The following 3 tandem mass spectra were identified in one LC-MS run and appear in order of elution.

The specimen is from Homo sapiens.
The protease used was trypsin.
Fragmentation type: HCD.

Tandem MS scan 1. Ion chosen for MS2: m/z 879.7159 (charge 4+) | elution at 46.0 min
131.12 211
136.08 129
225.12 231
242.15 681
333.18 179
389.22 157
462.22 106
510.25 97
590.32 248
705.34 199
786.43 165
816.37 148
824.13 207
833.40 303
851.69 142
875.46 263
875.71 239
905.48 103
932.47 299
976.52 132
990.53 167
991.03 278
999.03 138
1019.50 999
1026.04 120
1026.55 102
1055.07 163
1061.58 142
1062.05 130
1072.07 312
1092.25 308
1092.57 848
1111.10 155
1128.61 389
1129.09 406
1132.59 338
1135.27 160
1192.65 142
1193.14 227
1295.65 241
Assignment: IQFFAIEIARNREGYNKAVYISVQDKEGEK, probability 0.90
Peak labels:
131.12 211 unknown
136.08 129 immonium Y
225.12 231 b2-NH3
242.15 681 b2
333.18 179 y3
389.22 157 b3
462.22 106 y4
510.25 97 y9^2+
590.32 248 y5
705.34 199 y6
786.43 165 b13-NH3^2+
816.37 148 y7-NH3
824.13 207 unknown
833.40 303 y7
851.69 142 unknown
875.46 263 parent-NH3^4+
875.71 239 parent-NH3^4+ M+1
905.48 103 unknown
932.47 299 y8
976.52 132 unknown
990.53 167 unknown
991.03 278 unknown
999.03 138 unknown
1019.50 999 y9
1026.04 120 b17^2+
1026.55 102 unknown
1055.07 163 unknown
1061.58 142 b18^2+
1062.05 130 unknown
1072.07 312 unknown
1092.25 308 y28^3+
1092.57 848 y28^3+ M+1
1111.10 155 b19^2+
1128.61 389 unknown
1129.09 406 unknown
1132.59 338 y10
1135.27 160 unknown
1192.65 142 b20^2+
1193.14 227 b20^2+ M+1
1295.65 241 y11

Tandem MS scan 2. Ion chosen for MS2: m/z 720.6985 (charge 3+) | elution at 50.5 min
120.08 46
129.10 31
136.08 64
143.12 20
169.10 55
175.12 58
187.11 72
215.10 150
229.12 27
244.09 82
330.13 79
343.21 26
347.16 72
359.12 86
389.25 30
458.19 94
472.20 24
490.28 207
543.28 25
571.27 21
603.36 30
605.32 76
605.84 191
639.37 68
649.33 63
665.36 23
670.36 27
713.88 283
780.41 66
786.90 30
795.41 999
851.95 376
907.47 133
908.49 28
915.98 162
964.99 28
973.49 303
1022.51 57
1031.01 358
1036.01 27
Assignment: VDDQIYSEFRKNFETLR, probability 0.99
Peak labels:
120.08 46 immonium F
129.10 31 unknown
136.08 64 immonium Y
143.12 20 unknown
169.10 55 unknown
175.12 58 y1
187.11 72 a2
215.10 150 b2
229.12 27 unknown
244.09 82 int(DQ)
330.13 79 b3
343.21 26 unknown
347.16 72 unknown
359.12 86 int(DDQ)
389.25 30 y3
458.19 94 b4
472.20 24 int(DDQI)
490.28 207 unknown
543.28 25 a5
571.27 21 b5
603.36 30 unknown
605.32 76 unknown
605.84 191 y9^2+
639.37 68 unknown
649.33 63 y15^3+
665.36 23 y5
670.36 27 y10^2+
713.88 283 y11^2+
780.41 66 unknown
786.90 30 y12-NH3^2+
795.41 999 y12^2+
851.95 376 y13^2+
907.47 133 y14-NH3^2+
908.49 28 unknown
915.98 162 y14^2+
964.99 28 unknown
973.49 303 y15^2+
1022.51 57 unknown
1031.01 358 y16^2+
1036.01 27 unknown

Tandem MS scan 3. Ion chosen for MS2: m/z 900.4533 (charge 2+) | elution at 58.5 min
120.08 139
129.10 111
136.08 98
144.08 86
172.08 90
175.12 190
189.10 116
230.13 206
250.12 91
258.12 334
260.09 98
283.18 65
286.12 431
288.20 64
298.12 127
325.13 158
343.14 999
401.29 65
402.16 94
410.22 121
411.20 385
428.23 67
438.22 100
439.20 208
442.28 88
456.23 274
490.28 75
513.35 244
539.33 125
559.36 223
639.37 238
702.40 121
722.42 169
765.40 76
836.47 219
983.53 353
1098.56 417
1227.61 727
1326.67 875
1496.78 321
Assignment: [+42.0106]-FNGIVEDFNYGTLLR, probability 0.99
Peak labels:
120.08 139 immonium F
129.10 111 unknown
136.08 98 immonium Y
144.08 86 unknown
172.08 90 unknown
175.12 190 y1
189.10 116 unknown
230.13 206 unknown
250.12 91 unknown
258.12 334 unknown
260.09 98 unknown
283.18 65 unknown
286.12 431 b2-H2O
288.20 64 y2
298.12 127 unknown
325.13 158 unknown
343.14 999 b3-H2O
401.29 65 y3
402.16 94 unknown
410.22 121 y7-NH3^2+
411.20 385 unknown
428.23 67 unknown
438.22 100 unknown
439.20 208 unknown
442.28 88 unknown
456.23 274 b4-H2O
490.28 75 unknown
513.35 244 unknown
539.33 125 unknown
559.36 223 y5
639.37 238 unknown
702.40 121 unknown
722.42 169 y6
765.40 76 unknown
836.47 219 y7
983.53 353 y8
1098.56 417 y9
1227.61 727 y10
1326.67 875 y11
1496.78 321 y13